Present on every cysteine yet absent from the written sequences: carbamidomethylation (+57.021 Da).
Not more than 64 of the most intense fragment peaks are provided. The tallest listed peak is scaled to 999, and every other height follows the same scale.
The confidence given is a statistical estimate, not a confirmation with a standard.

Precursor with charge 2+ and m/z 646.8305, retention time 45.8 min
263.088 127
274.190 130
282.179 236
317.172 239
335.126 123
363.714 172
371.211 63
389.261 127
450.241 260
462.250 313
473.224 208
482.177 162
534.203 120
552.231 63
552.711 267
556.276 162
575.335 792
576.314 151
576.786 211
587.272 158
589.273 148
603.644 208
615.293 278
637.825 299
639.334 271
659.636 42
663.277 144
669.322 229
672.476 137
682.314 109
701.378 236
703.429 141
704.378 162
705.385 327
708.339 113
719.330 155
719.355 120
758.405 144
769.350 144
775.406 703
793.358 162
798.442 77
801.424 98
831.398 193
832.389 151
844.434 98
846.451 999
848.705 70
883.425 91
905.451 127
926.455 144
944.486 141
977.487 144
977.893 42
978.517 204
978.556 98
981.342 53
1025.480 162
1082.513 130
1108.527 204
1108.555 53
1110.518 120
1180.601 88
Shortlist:
- LAMMAAEIMGVR, probability 99%
Modifications: none | Formula: C54H97N15O15S3 | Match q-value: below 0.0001 | Protein's organism: Caulobacter vibrioides | Observed mass: 1291.646 Da
Peak annotations: 274.190 is y2, 462.250 is y4, 575.335 is y5, 589.273 is b6, 637.825 is p-H2O 2+, 704.378 is y6, 775.406 is y7, 831.398 is b8, 846.451 is y8, 977.487 is y9, 1108.527 is y10

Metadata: The sample comes from Caulobacter vibrioides NA1000. Experimental condition: strain: NA1000; medium: PYE. Protease: trypsin. The mass spectrometer was timsTOF Pro.